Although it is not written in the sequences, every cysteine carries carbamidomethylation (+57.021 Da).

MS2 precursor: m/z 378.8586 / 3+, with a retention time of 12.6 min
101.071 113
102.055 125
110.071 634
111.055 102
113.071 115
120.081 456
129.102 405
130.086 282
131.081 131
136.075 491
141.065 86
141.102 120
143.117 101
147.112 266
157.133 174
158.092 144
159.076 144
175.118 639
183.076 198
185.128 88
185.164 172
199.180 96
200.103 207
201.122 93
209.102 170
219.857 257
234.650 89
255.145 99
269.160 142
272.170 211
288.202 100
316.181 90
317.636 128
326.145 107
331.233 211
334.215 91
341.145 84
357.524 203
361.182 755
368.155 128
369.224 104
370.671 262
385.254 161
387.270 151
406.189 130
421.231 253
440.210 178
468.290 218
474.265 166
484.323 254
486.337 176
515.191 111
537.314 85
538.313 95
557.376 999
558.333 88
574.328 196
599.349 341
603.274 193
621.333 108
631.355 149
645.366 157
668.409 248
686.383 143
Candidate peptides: {"M(ox)GAEVYHALK": "fairly high, 90%"}
Theoretical neutral mass: 1133.5539 Da
Precursor error: +0.0 ppm
Bond coverage: 4 of 9
Order not shown by the fragments: M1-V5, A8-L9
Interpreted peaks: 102.055 is imm E, 110.071 is imm H, 129.102 is y1-H2O, 130.086 is y1-NH3, 136.075 is imm Y, 141.065 is b2-CH4SO, 147.112 is y1, 234.650 is y4++, 316.181 is y5++, 331.233 is y3, 341.145 is b4-CH4SO, 357.524 is prec-CH4SO+++, 421.231 is y7-H2O++, 440.210 is b5-CH4SO, 468.290 is y4, 603.274 is b6-CH4SO, 631.355 is y5

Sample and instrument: Sample details: organism: Homo sapiens; material: ancient dental calculus; protein fraction: insoluble (GuHCl). Proteins were subjected to digestion with trypsin.